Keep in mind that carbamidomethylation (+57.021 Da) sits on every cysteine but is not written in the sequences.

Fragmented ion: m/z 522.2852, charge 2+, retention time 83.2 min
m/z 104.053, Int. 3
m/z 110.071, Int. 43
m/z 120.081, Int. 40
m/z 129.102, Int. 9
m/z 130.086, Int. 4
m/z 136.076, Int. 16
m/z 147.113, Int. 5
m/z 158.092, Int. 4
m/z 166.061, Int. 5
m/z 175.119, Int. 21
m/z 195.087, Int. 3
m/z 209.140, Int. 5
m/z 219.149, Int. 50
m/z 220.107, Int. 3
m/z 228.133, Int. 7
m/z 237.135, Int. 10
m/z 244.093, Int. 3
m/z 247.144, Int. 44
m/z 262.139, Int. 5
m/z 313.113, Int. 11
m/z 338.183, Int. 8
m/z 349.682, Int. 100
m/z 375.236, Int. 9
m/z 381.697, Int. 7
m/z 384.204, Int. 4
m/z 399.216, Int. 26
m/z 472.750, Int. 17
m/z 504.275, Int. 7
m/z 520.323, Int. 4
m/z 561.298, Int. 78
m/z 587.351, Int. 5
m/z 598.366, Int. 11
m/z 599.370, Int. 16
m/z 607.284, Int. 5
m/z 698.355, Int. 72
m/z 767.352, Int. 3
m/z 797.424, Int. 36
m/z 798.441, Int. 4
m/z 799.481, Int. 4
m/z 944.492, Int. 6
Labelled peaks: 175.119 -> y1 +R, 797.424 -> y7, 399.216 -> y7^2+, 944.492 -> y8 +F, 472.750 -> y8^2+, 247.144 -> b2 +VF, 158.092 -> y1-NH3, 219.149 -> a2, 110.071 -> Imm-H, 120.081 -> Imm-F
Putative peptide: VFLHEATAR - strong
Mods: none
Formula: C47H74N14O13
Error: -0.1 ppm
Species: Mus musculus
Observed mass: 1042.556 Da
Residues the ladder does not order: L3-A8

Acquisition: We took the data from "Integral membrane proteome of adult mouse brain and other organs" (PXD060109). Organism(s): Mus musculus. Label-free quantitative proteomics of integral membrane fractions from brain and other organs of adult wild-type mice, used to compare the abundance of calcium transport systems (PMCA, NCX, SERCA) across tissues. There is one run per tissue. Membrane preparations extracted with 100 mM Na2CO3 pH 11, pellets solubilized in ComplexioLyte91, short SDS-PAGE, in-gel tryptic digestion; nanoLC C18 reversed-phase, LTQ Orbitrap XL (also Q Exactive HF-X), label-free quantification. Recorded for this sample: genotype: wild type; material: intestine; extract: integral membrane fraction (carbonate-extracted); time: adult. Proteolysis was carried out with trypsin.